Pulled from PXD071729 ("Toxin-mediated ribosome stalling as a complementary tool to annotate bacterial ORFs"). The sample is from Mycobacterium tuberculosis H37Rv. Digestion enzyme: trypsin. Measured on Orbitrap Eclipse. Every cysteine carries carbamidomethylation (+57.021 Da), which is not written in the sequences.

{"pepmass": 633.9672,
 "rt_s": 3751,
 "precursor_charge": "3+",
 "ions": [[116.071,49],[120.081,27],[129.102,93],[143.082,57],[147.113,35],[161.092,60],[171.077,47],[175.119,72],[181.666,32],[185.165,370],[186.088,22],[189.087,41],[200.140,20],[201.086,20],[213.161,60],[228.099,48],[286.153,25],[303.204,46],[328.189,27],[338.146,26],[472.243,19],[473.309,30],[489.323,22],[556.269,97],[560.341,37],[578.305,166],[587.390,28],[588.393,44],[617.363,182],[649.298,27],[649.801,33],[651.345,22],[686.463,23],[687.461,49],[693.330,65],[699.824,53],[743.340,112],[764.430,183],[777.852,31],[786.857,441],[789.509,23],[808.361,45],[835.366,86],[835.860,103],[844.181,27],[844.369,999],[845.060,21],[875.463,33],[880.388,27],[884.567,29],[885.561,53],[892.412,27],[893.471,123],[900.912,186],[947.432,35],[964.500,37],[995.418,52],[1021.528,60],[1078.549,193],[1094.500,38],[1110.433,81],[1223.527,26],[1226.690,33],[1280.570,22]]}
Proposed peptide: VIDSSTGEFRDDFQQR
Chance of being right: 99%
Other possibilities: none close
Elemental formula: C80H122N24O30
Theoretical neutral mass: 1898.8759 Da
Precursor mass error: +2.1 ppm
Matched intensity: 63%
Cleavages seen: 11 of 15
Species: Mycobacterium tuberculosis
Annotated peaks: 120.081 (imm. F), 161.092 (int(ST-CO)), 171.077 (int(ST-H2O)), 175.119 (y1+), 185.165 (a2+), 189.087 (int(ST)), 213.161 (b2+), 286.153 (y2-NH3+), 328.189 (b3+), 556.269 (y8++), 578.305 (y4+), 649.298 (y10++), 649.801 (y10++ M+1), 693.330 (y5+), 699.824 (y11++), 743.340 (y12++), 777.852 (y13-H2O++), 786.857 (y13++), 808.361 (y6+), 835.366 (y14-H2O++), 835.860 (y14-NH3++), 844.369 (y14++), 900.912 (y15++), 947.432 (y7-NH3+), 1094.500 (y8-NH3+), 1280.570 (y10-NH3+)